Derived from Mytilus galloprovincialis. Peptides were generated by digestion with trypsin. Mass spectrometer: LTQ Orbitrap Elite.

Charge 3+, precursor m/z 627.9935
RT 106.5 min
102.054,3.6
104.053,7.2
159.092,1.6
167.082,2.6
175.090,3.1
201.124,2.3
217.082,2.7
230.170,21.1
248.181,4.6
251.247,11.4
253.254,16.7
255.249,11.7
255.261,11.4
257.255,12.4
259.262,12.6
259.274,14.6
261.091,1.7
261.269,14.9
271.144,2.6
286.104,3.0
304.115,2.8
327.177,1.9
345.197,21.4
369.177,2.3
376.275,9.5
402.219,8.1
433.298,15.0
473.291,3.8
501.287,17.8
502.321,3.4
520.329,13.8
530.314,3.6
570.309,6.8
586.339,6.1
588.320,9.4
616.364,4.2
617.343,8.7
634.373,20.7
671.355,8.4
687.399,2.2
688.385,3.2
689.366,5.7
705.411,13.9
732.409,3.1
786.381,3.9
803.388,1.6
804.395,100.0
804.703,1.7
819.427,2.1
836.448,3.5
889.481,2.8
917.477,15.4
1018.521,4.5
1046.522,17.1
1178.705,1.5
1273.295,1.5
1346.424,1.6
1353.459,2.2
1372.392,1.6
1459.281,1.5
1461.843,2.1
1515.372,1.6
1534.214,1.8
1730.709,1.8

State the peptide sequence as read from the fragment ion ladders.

A neutral mass of 1880.959 Da follows from the precursor at m/z 627.9935 with charge 3+.

Reading the y ions from the C-terminus, with water plus a proton (19.018) as the start:
y1 376.275: +357.257 = K(+229.16)
y2 433.298: +57.023 = G
y3 520.329: +87.031 = S
y4 634.373: +114.044 = N
y5 705.411: +71.038 = A
y6 836.448: +131.037 = M
From the final y ion to the whole peptide (MH+): 1045.52 = unidentified residues

Start at 1.007 (a proton) and follow the b series from the N-terminus:
b1 345.197: +344.190 = tentatively D, after taking off the terminal +229.16
b2 402.219: +57.022 = G
b3 501.287: +99.068 = V
b4 588.320: +87.033 = S
b5 689.366: +101.046 = T
b6 804.395: +115.029 = D
b7 917.477: +113.082 = L/I
b8 1046.522: +129.045 = E

These singly charged ions give only part of the sequence: {344.190}GVSTDLEMANSGK[TMT6plex]. Mass does not tell L from I, so L stands for either.

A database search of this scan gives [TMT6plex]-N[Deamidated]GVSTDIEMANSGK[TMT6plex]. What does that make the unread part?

- [TMT6plex]-N[Deamidated]: calculated 344.190, observed 344.190
Peptide mass: 1880.956 Da (calculated).

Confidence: 99%
Fragment ions: 376.275: y1, 433.298: y2, 520.329: y3, 634.373: y4, 705.411: y5, 836.448: y6, 345.197: b1, 402.219: b2, 501.287: b3, 588.320: b4, 689.366: b5, 804.395: b6, 917.477: b7, 1046.522: b8, 502.321: y3-H2O, 616.364: y4-H2O, 617.343: y4-NH3, 687.399: y5-H2O, 688.385: y5-NH3, 819.427: y6-NH3, 570.309: b4-H2O, 671.355: b5-H2O, 786.381: b6-H2O, 473.291: a3, 889.481: a7, 1018.521: a8, 217.082: int TD, 261.091: int EM, 286.104: int STD-H2O, 304.115: int STD, 102.054: imm. E, 104.053: imm. M, 230.170: intact tag